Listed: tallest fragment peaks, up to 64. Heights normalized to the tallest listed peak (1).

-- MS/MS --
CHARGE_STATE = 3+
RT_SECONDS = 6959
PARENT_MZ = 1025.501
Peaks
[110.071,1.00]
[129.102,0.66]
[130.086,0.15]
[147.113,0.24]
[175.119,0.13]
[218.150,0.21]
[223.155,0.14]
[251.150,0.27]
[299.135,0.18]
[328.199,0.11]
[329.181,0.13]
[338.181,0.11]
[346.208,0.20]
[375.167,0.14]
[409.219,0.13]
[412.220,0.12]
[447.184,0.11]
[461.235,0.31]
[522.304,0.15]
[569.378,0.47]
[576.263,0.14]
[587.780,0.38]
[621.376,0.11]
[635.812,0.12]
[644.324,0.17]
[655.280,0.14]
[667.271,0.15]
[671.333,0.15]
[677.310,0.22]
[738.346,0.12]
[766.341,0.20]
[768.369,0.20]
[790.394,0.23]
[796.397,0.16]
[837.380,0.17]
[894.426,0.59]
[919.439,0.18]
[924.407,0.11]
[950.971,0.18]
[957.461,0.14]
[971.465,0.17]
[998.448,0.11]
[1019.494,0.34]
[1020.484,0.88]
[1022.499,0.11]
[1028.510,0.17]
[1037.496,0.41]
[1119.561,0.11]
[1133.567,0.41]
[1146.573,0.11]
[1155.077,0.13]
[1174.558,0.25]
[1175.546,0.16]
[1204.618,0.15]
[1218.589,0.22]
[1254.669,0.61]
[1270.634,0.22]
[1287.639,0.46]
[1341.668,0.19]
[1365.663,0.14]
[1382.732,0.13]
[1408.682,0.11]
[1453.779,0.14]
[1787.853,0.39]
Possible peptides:
  KMDEYVASLHLPSFDAHLTELTDDQAK (prob. 0.99)
Mods: none
Molecular formula: C135H208N34O46S
Theoretical neutral mass: 3073.4703 Da
Explained intensity: 76%
Bond coverage: 20 of 26
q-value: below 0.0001
Organism: Mus musculus
Order not fixed by the main ion series: K1-D3, E4-Y5, P12-D15
Interpreted peaks:
immonium H: 110.07
y9: 1020.48
y1-H2O: 129.10
y16^2: 894.43
b11: 1287.64
y10: 1133.57
b9: 1037.50
y16: 1787.85
b10^2: 587.78
y18^2: 1019.49
y4: 461.24
internal-LH: 251.15
b10: 1174.56
y1: 147.11
y7: 790.39
y6: 677.31
y11: 1270.63
y2: 218.15
b6: 766.34
y3: 346.21
y12: 1341.67
y17^2: 950.97
y8: 919.44
b17^2: 971.47
b7: 837.38
b11^2: 644.32
y22^2: 1204.62
b5: 667.27
y1-NH3: 130.09
y12^2: 671.33
b3: 375.17
internal-PSFDAH: 655.28
y5: 576.26
internal-LH-CO: 223.16
internal-ASLH: 409.22
y3-NH3: 329.18
y21^2: 1155.08
a6: 738.35
y11^2: 635.81
internal-SLH: 338.18
internal-PSFD: 447.18
y20^2: 1119.56
b8: 924.41
y3-H2O: 328.20
y21-NH3^2: 1146.57

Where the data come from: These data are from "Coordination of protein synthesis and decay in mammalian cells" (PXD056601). The sample was obtained from Mus musculus. The sample was digested using trypsin. Instrument: Orbitrap Exploris 480; fragmentation: HCD.